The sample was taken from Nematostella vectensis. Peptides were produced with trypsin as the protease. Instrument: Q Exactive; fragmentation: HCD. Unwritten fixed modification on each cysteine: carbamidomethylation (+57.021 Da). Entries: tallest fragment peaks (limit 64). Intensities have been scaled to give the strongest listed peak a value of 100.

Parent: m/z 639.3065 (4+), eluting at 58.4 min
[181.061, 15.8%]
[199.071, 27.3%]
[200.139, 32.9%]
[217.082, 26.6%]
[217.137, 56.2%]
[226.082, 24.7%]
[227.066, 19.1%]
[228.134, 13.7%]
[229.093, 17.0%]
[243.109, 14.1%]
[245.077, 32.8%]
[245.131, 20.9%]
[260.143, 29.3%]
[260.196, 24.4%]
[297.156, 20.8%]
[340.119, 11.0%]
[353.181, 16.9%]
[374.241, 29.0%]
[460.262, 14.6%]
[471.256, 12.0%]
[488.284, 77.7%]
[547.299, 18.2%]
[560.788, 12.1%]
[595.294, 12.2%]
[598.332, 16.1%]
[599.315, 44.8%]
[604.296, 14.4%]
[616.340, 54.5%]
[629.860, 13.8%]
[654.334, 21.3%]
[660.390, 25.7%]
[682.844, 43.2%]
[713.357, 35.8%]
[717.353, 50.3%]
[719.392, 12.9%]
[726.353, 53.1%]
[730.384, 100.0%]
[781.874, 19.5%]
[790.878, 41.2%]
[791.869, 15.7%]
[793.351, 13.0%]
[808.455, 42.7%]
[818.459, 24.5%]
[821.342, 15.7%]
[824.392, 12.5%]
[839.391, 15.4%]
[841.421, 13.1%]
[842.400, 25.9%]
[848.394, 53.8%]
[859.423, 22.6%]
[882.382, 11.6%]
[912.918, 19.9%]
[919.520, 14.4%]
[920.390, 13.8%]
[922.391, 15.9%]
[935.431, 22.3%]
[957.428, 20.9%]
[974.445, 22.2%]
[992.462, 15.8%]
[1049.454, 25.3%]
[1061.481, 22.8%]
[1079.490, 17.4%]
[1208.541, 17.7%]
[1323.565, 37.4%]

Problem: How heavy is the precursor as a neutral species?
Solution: Result 2553.197 Da; calc: (m/z − 1.00728) × 4.

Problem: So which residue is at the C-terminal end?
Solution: The residue is lysine (K).

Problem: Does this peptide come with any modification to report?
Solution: No.

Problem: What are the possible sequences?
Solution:
1. LMKPAQIHICDGSEDENQNNIK (confidence 99%)

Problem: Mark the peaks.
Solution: [(199.071, "int SE-18"), (200.139, "int NI-28"), (217.082, "int SE"), (217.137, "a2"), (227.066, "int ED-18"), (228.134, "int NI"), (229.093, "int NN"), (243.109, "int NQ"), (245.077, "int ED"), (245.131, "b2"), (260.143, "int MK"), (260.196, "y2"), (297.156, "int PAQ"), (374.241, "y3"), (460.262, "b8^2"), (471.256, "y4-17"), (488.284, "y4"), (547.299, "int PAQIH"), (599.315, "y5-17"), (616.340, "y5"), (654.334, "b11^2"), (682.844, "b12^2"), (713.357, "y6-17"), (717.353, "b13-18^2"), (726.353, "b13^2"), (730.384, "y6"), (781.874, "b14-18^2"), (790.878, "b14^2"), (839.391, "b15-18^2"), (841.421, "y7-18"), (842.400, "y7-17"), (848.394, "b15^2"), (859.423, "y7"), (912.918, "b16^2"), (919.520, "b8"), (957.428, "y8-17"), (974.445, "y8")]

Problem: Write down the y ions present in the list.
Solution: y2, y3, y4, y5, y6, y7 and y8.

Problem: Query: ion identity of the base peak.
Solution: The identity of the m/z 730.384 peak is y6: the last 6 residues (NQNNIK), charge 1+.

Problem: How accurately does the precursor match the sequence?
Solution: Computed m/z 639.3061, giving +0.7 ppm error.